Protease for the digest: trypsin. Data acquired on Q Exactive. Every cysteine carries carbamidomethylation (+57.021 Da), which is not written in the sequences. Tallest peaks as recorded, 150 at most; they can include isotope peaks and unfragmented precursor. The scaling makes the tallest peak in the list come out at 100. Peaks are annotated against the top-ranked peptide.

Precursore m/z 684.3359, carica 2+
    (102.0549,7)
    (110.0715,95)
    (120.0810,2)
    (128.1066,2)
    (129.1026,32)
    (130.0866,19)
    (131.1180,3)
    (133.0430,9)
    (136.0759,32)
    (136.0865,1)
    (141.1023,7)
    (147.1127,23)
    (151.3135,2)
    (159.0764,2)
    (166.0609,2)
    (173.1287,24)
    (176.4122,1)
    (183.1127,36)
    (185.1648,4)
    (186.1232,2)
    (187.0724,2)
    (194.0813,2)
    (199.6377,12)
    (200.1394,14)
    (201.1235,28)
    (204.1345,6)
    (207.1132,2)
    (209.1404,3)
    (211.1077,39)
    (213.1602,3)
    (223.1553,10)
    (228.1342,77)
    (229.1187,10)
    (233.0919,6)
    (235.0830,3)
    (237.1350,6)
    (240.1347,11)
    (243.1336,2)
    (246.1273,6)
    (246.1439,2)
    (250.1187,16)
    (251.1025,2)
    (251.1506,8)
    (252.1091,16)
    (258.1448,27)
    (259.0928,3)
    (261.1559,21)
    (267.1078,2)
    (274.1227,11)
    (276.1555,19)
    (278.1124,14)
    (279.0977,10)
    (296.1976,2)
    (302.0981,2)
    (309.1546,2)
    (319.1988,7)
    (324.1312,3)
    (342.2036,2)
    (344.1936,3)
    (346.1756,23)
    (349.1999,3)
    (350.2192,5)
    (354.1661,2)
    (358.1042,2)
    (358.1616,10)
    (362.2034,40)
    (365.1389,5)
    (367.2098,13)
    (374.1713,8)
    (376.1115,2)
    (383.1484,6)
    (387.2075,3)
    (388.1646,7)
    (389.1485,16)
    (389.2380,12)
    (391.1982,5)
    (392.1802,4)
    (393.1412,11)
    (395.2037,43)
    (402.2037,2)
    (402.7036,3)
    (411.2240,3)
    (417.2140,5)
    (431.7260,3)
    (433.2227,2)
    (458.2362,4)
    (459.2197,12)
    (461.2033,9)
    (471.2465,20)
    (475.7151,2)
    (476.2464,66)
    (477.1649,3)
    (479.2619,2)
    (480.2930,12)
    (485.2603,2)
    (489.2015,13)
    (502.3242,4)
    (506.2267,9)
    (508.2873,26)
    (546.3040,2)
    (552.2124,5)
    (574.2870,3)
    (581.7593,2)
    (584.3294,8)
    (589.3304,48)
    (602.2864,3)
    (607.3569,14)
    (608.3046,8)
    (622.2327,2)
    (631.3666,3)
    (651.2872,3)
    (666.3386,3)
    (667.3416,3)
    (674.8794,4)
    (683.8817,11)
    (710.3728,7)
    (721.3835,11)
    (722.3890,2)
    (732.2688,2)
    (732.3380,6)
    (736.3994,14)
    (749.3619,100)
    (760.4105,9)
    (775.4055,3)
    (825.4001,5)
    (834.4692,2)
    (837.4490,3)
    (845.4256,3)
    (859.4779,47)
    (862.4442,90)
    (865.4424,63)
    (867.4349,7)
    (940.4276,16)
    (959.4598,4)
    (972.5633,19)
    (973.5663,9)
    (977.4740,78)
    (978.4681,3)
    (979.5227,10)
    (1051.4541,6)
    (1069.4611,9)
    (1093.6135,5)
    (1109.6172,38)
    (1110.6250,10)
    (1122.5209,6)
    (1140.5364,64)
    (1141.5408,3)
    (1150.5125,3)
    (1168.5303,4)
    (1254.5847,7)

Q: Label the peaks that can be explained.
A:
y1 +K	147.1127
y2 +G	204.1345
y3 +G	261.1559
y4 +T	362.2034
y5 +N	476.2464
y6 +I	589.3304
y7 +C	749.3619
y8 +L	862.4442
y8++	431.7260
y9 +D	977.4740
y10 +Y	1140.5364
y11 +N	1254.5847
b2 +LN	228.1342
b3 +Y	391.1982
b4 +D	506.2267
y1-H2O	129.1026
y1-NH3	130.0866
y2-H2O	186.1232
y4-H2O	344.1936
y5-H2O	458.2362
y5-NH3	459.2197
y7-NH3	732.3380
y8-NH3	845.4256
y9-H2O	959.4598
y10-H2O	1122.5209
b2-NH3	211.1077
b3-NH3	374.1713
b4-NH3	489.2015
b5-NH3	602.2864
a2	200.1394
int DL-CO	201.1235
int DL	229.1187
int LC-CO	246.1273
int NY-CO	250.1187
int YD-CO	251.1025
int LC	274.1227
int NY	278.1124
int YD	279.0977
int LCI	387.2075
int CIN	388.1646
int DLC	389.1485
int YDL	392.1802
int NYD	393.1412
int YDLC	552.2124
imm. C(cam)	133.0430
imm. Y	136.0759
y10 isotope	1141.5408

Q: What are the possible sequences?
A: LNYDLCINTGGK
Chance of being right: 99%
Lower-ranked matches: none in contention
Probably mixed in: ASVHIVEEIIEK, charge 2, m/z 683.88; its peaks: b2 159.0764, b3 258.1448, y2 276.1555, y3 389.2380, b4 395.2037, y4 502.3242, b5 508.2873, b6 607.3569, y5 631.3666, b7 736.3994, y6 760.4105, y7 859.4779, b8 865.4424, y8 972.5633, y9 1109.6172